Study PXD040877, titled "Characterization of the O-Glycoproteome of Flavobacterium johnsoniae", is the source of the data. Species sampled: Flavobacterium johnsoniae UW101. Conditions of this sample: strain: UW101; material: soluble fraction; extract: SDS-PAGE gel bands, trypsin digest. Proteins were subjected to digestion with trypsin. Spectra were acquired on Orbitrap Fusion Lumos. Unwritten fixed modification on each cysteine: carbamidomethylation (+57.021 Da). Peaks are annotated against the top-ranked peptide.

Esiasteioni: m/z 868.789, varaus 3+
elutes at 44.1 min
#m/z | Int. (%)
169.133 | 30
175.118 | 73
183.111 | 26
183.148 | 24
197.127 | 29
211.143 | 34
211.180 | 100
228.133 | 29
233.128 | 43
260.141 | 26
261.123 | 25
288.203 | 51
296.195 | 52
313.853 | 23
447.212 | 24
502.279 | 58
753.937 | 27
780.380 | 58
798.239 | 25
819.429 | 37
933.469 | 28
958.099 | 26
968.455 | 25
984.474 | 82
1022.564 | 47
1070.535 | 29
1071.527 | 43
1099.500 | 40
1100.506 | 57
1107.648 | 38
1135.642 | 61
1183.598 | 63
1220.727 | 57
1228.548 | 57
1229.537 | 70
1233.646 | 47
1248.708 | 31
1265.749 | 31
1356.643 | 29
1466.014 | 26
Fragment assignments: 175.118 is y1 +R, 288.203 is y2 +I, 780.380 is y6, 984.474 is y8 +GF, 1099.500 is y9 +D, 1228.548 is y10 +E, 1356.643 is y11 +K, 1183.598 is y21^2+, 296.195 is b3 +(+26)-VIG, 1022.564 is b10, 1135.642 is b11 +L, 1248.708 is b12 +I, 211.180 is a2, 1107.648 is a11, 1220.727 is a12, 228.133 is int(GGL)
Matches:
* (+26)-VIGIIDRDGGLIKEDGFSFEEIR	very likely, 85%
Modified residues: an acetaldehyde adduct on the N-terminus; Share of listed intensity explained: 52%; Cleavages seen: 11 of 22; Taxon: Flavobacterium johnsoniae; Neutral mass: 2603.345 Da